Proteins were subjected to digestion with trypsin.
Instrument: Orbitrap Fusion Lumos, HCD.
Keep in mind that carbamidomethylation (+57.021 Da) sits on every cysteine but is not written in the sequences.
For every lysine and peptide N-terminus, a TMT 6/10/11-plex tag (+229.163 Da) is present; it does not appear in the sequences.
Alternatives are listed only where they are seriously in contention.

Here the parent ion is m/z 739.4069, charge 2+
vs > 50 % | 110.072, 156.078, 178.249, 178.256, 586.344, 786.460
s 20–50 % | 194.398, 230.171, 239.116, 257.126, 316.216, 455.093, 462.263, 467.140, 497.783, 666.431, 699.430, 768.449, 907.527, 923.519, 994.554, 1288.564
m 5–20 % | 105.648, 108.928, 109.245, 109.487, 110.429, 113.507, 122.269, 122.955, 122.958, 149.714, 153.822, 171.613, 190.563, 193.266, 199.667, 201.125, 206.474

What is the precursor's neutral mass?
The value is 1476.799 Da, the product of (m/z − 1.00728) and 2.

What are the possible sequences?
LQDISHAVQTH (99%)

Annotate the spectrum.
* 110.07 = Imm-H
* 156.08 = y1
* 201.13 = internal-IS
* 230.17 = intact tag
* 239.12 = y2-H2O
* 257.13 = y2
* 462.26 = b6++
* 497.78 = b7++
* 586.34 = b3
* 699.43 = b4
* 768.45 = b5-H2O
* 786.46 = b5
* 923.52 = b6
* 994.55 = b7

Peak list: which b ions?
b3, b4, b5, b6 and b7.